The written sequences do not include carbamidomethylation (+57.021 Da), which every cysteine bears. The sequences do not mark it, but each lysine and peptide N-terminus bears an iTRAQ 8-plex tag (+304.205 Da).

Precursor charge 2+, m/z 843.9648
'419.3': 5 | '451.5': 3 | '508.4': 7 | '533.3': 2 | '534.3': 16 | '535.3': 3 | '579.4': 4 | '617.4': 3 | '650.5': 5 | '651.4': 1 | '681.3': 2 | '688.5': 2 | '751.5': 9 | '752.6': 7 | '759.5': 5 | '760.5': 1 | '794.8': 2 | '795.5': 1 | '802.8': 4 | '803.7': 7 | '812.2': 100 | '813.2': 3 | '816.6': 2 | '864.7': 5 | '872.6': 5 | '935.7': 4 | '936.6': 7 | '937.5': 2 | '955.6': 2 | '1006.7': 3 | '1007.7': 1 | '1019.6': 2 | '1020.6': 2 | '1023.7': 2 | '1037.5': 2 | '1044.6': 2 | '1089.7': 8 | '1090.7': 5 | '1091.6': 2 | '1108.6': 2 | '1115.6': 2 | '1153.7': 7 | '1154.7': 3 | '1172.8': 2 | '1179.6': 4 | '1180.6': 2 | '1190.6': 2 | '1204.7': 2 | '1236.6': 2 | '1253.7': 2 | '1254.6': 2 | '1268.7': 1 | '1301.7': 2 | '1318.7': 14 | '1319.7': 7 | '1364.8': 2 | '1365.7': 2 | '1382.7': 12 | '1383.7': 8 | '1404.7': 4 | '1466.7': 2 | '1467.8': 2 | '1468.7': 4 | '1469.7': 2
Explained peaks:
mz,ion
451.5,y1 +K
508.4,y2 +G
579.4,y3 +A
650.5,y4 +A
751.5,y5 +T
864.7,y6 +L
935.7,y7 +A
1006.7,y8 +A
1153.7,y9 +M[Oxidation]
419.3,b1 +N
534.3,b2 +D
681.3,b3 +M[Oxidation]
936.6,b6 +AAL
1037.5,b7 +T
1108.6,b8 +A
1179.6,b9 +A
1236.6,b10 +G
1019.6,b7-H2O
535.3,b2 iso1
651.4,y4 iso1
937.5,b6 iso1
1007.7,y8 iso1
1154.7,y9 iso1
1180.6,b9 iso1
Proposed sequence: NDM[Oxidation]AALTAAGK (confidence 99%)
Theoretical neutral mass: 1685.9232 Da
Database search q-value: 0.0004
Measured neutral mass: 1685.915 Da
Order not fixed by the main ion series: none

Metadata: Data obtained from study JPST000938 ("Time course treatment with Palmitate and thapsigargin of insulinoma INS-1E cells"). This one is from Rattus rattus. Proteins digested, iTRAQ 8-plex labelled, pooled, fractionated by liquid chromatography (fractions each run separately), analysed by LC-MS/MS on LTQ Orbitrap Velos. Sample details: material: INS-1E insulinoma cells; strain: INS-1E. Digestion was done with trypsin. The instrument in this experiment was LTQ Orbitrap Velos; ions were fragmented by CID. Fragment tolerance: 0.5 m/z.